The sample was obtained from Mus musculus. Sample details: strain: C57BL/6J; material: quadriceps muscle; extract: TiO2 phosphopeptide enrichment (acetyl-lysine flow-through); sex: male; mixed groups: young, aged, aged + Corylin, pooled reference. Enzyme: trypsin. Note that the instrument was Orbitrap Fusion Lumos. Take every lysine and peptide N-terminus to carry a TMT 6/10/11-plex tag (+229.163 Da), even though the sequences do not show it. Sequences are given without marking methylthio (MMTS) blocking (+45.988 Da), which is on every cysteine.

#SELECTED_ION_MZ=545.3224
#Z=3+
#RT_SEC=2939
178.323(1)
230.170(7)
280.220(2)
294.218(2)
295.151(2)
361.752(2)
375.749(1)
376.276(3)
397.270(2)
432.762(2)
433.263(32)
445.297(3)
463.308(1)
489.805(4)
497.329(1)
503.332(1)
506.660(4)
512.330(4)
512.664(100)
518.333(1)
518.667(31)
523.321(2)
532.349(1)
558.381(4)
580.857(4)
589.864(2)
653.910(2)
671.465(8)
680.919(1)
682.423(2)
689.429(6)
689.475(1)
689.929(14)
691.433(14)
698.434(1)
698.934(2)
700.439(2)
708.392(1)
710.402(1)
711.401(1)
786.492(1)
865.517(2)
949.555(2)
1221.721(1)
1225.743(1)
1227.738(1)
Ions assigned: y1 +K at 376.28 | b1++ +K at 294.22 | b2++ +Y at 375.75 | b3 +D at 865.52 | b3++ at 433.26 | b4++ +I at 489.81 | y2-H3PO4 at 445.30 | y3-H3PO4 at 558.38 | y4-H3PO4 at 671.47 | y5-H3PO4 at 786.49 | y6-H3PO4 at 949.56 | b6-H3PO4++ at 580.86 | precursor-H3PO4+++ at 512.66 | whole tag at 230.17
Rank 1: KYDIIS[Phospho]K
Probability: 99%
Could also be: -
Modifications: phosphorylation on S6 | Molecular formula: C64[13C]12H128N12[15N]3O21P | Precursor mass error: -0.4 ppm | Bonds covered: 5 of 6 | Protein match: Titin (Ttn, A2ASS6) | Protein positions: 14207-14213 | Neutral mass: 1632.945 Da | Stretches of unproven order: I5-S6